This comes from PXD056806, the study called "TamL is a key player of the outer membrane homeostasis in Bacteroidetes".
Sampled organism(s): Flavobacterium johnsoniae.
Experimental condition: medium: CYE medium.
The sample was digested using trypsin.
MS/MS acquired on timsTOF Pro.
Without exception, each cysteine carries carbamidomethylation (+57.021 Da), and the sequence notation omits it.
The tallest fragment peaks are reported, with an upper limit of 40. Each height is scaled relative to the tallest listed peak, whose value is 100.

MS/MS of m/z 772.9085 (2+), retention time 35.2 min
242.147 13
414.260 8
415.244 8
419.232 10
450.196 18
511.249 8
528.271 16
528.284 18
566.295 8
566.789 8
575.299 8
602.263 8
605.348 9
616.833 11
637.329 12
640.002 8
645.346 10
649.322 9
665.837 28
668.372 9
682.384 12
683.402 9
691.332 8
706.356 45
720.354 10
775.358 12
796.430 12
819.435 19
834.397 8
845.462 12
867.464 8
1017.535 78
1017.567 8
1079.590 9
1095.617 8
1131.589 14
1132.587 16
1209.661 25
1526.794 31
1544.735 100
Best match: TIQANPTLKQNPGY
Posterior probability: 99%
Chemical formula: C68H109N19O22
Precursor mass error: +1.9 ppm
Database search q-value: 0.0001
Measured neutral mass: 1543.802 Da
Peak annotations: y4 450.196, b5-NH3 511.249, b5 528.271, y10^2+ 566.295, b12-NH3^2+ 645.346, y12^2+ 665.837, internal-PTLKQN 682.384, y6 706.356, y7 819.435, y9 1017.535, b10 1095.617, y10 1131.589, y10 13C 1132.587, b11 1209.661